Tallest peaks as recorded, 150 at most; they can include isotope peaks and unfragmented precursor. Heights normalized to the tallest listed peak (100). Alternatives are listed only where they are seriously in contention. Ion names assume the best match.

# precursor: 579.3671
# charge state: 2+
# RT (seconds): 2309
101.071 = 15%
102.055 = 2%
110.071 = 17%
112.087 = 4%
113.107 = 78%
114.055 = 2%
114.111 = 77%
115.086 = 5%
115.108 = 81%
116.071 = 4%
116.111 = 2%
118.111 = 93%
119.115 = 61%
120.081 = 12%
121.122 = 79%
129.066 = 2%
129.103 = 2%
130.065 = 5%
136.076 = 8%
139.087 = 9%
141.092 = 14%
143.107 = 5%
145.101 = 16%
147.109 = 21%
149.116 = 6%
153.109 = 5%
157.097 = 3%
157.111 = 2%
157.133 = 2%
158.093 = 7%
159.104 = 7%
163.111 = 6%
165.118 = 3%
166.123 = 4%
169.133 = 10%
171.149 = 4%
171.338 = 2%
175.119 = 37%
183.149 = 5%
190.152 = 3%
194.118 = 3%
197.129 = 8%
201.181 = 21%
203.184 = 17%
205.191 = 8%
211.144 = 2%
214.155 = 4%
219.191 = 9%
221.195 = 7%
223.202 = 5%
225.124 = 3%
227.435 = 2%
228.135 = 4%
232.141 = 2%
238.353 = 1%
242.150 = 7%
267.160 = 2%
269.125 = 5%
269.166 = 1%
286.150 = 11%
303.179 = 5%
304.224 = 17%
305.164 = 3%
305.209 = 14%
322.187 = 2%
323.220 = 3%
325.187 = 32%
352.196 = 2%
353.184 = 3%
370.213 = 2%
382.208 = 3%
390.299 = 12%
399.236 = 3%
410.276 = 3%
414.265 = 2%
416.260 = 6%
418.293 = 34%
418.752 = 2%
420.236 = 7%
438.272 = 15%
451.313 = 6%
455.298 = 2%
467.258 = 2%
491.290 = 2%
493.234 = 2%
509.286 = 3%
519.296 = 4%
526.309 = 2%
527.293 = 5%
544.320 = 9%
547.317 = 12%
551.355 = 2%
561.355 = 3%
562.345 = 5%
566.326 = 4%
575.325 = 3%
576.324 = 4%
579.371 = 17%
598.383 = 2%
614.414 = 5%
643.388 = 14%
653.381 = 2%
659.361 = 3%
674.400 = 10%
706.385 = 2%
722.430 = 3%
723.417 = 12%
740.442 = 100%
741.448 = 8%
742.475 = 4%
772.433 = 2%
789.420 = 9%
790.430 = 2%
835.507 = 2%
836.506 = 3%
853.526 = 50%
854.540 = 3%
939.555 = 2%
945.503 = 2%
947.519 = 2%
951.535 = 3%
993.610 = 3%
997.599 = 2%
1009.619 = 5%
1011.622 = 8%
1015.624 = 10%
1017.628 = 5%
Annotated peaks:
175.119,y1+ +R
303.179,y2+ +Q
416.260,y3+ +L
544.320,y4+ +Q
643.388,y5+ +V
740.442,y6+ +P
418.293,b1+ +(+304.21)-L
614.414,b3+ +PV
742.475,b4+ +Q
158.093,y1-NH3+
286.150,y2-NH3+
399.236,y3-NH3+
526.309,y4-H2O+
527.293,y4-NH3+
723.417,y6-NH3+
390.299,a1+
579.371,prec++
325.187,int(PVQ)
438.272,int(PVQL)
566.326,int(PVQLQ)
101.071,Q immonium
112.087,R-NH3 immonium
113.107,reporter
114.111,reporter
115.108,reporter
116.111,reporter
118.111,reporter
119.115,reporter
121.122,reporter
741.448,y6+ 13C
Match: (+304.21)-LPVQLQR
How sure: 0.80
Other candidates: (+304.21)-IPVQLQR 0.15
These differ only by I and L, which have the same mass.

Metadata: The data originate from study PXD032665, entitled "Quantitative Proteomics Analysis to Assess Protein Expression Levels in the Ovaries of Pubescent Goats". Taxon: Capra hircus. Sample details: strain: Anhui white goat; material: ovary; itraq mix: prepubertal and pubertal ovaries. Protein cleavage by trypsin. The mass spectrometer used for acquisition was Q Exactive HF.